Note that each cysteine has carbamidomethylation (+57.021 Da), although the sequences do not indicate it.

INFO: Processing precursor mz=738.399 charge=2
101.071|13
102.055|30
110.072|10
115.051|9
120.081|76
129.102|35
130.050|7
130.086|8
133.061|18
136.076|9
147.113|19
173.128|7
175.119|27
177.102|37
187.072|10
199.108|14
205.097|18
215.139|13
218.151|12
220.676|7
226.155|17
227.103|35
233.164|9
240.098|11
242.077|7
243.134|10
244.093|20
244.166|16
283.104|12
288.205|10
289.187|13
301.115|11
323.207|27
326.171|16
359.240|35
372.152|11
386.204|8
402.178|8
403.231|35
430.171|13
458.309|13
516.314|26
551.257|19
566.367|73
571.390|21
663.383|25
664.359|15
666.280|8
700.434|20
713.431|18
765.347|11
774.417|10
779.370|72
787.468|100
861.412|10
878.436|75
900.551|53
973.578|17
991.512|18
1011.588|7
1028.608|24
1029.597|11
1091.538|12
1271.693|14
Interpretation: GFGGEQLSELVALR
ID confidence: 99%
Mods: none
Formula: C65H106N18O21
Calculated mass: 1474.7780 Da
Explained intensity: 39%
Cleavages seen: 10 of 13
Stretches of unproven order: G1-F2, G3-E5
Assignments:
m/z 101.071: Imm-Q
m/z 102.055: Imm-E
m/z 120.081: Imm-F
m/z 175.119: y1
m/z 177.102: a2
m/z 205.097: b2
m/z 244.093: int GGE
m/z 288.205: y2
m/z 359.240: y3
m/z 372.152: int GGEQ
m/z 430.171: b5-H2O
m/z 458.309: y4
m/z 571.390: y5
m/z 700.434: y6
m/z 787.468: y7
m/z 900.551: y8
m/z 1011.588: y9-NH3
m/z 1028.608: y9
m/z 1271.693: y12

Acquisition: The peptides result from digestion with trypsin. Instrument | Orbitrap Fusion. These are deconvoluted peaks, so an ion of higher charge, the precursor included, can appear at its 1+ m/z.